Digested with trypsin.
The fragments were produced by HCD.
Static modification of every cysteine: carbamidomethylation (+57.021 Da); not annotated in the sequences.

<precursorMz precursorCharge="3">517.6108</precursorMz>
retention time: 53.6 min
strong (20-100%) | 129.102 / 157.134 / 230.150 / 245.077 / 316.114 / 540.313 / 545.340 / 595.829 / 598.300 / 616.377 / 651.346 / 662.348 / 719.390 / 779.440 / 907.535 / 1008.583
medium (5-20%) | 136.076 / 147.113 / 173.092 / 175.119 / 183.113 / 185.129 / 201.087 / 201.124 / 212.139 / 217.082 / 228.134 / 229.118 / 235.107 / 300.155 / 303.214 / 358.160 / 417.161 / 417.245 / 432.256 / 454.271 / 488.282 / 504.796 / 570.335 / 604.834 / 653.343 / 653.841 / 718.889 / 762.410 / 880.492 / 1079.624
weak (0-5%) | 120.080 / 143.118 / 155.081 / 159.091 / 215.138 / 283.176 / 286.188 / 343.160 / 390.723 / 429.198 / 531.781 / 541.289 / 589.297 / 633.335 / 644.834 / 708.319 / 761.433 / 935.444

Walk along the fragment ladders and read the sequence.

The neutral mass is 1549.811 Da for the 3+ precursor at m/z 517.6108.

y series from the C-terminal end, starting value H2O + H+ (19.018):
y1 147.113: +128.095 = K
y2 303.214: +156.101 = R
y3 432.256: +129.042 = E
y4 545.340: +113.084 = L/I
y5 616.377: +71.037 = A
y6 779.440: +163.063 = Y
y7 907.535: +128.095 = K
y8 1008.583: +101.048 = T
y9 1079.624: +71.041 = A
Step from the final y ion to the whole peptide (MH+): 471.19 = an unresolved gap

b series, N-terminal residue first, counted from a proton (1.007):
b2 228.134: +227.127 = a mass that would fit A + R, or L/I + N, or Q + V
b3 343.160: +115.026 = D
b(n) 935.444: +592.284 = an unresolved gap

b 343.160 plus y 1079.624 differs from the neutral mass plus two protons by 129.04 = E

Together the steps give [gap 227.127]DEATKYALERK, with each open stretch written as its mass. Leu and Ile weigh the same, so both are written L.

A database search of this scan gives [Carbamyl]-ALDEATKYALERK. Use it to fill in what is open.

Gap 227.127 -> [Carbamyl]-AL (227.127)
Total: 1549.810 Da calculated, 1549.811 Da from the precursor.

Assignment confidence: secure, 99%
Marked peaks: 779.440 y6, 662.348 y11^2, 129.102 y1-H2O, 157.134 AL-CO internal, 616.377 y5, 907.535 y7, 245.077 DE internal, 545.340 y4, 540.313 y9^2, 230.150 TK internal, 316.114 DEA internal, 1008.583 y8, 719.390 y12^2 13C, 595.829 y10-H2O^2, 229.118 LD internal, 604.834 y10^2, 718.889 y12^2, 136.076 imm(Y), 454.271 y7^2, 185.129 AL internal, 217.082 DE-CO internal, 432.256 y3, 504.796 y8^2, 653.841 y11-NH3^2, 303.214 y2, 417.161 DEAT internal, 201.124 LD-CO internal, 1079.624 y9, 653.343 y11-H2O^2, 235.107 YA internal, 147.113 y1, 762.410 y6-NH3, 358.160 LDE internal, 228.134 b2, 173.092 AT internal, 201.087 EA internal, 212.139 TK-H2O internal, 429.198 LDEA internal, 343.160 b3, 761.433 y6-H2O, 935.444 b8, 155.081 AT-H2O internal, 286.188 y2-NH3